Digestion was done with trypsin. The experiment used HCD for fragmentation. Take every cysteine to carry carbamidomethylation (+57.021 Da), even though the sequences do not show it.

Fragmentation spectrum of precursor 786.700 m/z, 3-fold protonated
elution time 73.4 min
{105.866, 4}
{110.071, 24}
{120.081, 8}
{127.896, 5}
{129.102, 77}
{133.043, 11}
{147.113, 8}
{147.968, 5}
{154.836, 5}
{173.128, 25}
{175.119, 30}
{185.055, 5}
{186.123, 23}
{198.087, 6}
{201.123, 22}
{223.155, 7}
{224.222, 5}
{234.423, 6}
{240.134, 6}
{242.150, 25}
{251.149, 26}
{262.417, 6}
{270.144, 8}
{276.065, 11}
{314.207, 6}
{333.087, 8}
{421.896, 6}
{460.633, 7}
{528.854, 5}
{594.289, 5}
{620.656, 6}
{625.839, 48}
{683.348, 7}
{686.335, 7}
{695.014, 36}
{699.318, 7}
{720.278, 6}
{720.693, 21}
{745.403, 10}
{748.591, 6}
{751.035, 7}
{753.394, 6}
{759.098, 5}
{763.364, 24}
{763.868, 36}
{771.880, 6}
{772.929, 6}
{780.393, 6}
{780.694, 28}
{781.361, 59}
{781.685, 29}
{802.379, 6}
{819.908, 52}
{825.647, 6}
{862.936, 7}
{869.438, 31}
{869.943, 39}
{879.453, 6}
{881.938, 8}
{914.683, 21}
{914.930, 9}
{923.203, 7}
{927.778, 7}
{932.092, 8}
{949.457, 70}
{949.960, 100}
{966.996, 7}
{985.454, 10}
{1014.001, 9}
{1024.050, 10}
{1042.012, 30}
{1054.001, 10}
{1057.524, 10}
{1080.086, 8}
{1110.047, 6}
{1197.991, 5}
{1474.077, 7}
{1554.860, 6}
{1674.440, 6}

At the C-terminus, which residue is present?
The residue is arginine (R).

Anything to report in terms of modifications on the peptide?
No.

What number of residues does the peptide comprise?
Number of residues: 19.

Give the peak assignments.
y1 +R	175.119
y6	745.403
y10++	625.839
y11++ +D	683.348
y12++ +C	763.364
y13++ +I	819.908
y14++ +V	869.438
y15++ +C	949.457
y17++ +GK	1042.012
y17+++	695.014
b2 +CD	276.065
b3 +G	333.087
b6 +KCV	720.278
a1	133.043
p-H2O+++	780.694
internal-TLV	314.207
y12++ M+1	763.868
y14++ M+1	869.943
y15++ M+1	949.960

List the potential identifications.
  CDGKCVICDSYVRPCTLVR	99%